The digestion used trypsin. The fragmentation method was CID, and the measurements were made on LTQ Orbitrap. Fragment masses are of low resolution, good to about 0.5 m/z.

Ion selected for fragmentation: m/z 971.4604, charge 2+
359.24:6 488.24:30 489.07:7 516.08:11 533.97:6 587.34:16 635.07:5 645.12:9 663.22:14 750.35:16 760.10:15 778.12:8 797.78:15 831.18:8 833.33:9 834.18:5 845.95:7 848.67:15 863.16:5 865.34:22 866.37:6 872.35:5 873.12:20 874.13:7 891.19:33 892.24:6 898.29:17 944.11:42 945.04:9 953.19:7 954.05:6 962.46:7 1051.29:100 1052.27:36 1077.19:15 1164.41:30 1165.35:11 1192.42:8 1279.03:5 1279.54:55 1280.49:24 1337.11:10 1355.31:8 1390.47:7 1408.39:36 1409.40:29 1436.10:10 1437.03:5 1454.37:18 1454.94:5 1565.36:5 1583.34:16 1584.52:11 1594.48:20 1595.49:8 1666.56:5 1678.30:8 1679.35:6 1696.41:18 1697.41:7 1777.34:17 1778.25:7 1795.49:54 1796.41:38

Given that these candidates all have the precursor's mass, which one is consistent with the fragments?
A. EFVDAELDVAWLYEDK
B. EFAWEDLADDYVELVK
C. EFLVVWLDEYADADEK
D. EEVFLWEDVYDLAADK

Candidate B: EFAWEDLADDYVELVK. How many b and y ions does each candidate match? 2 for A, 24 for B, 4 for C and 3 for D.

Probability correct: 0.99
Fragment assignments: 359.24 y3+, 488.24 y4+, 489.07 y4+ M+1, 516.08 b4-H2O+, 533.97 b4+, 587.34 y5+, 635.07 a5+, 645.12 b5-H2O+, 663.22 b5+, 750.35 y6+, 760.10 b6-H2O+, 778.12 b6+, 797.78 y13++, 833.33 y14++, 863.16 a7+, 865.34 y7+, 866.37 y7+ M+1, 873.12 b7-H2O+, 874.13 b7-H2O+ M+1, 891.19 b7+, 892.24 b7+ M+1, 944.11 b8-H2O+, 945.04 b8-H2O+ M+1, 1051.29 y9+, 1052.27 y9+ M+1, 1077.19 b9+, 1164.41 y10+, 1165.35 y10+ M+1, 1192.42 b10+, 1279.54 y11+, 1280.49 y11+ M+1, 1355.31 b11+, 1390.47 y12-H2O+, 1408.39 y12+, 1409.40 y12+ M+1, 1454.37 b12+, 1565.36 b13-H2O+, 1583.34 b13+, 1584.52 b13+ M+1, 1594.48 y13+, 1595.49 y13+ M+1, 1696.41 b14+, 1697.41 b14+ M+1, 1795.49 b15+, 1796.41 b15+ M+1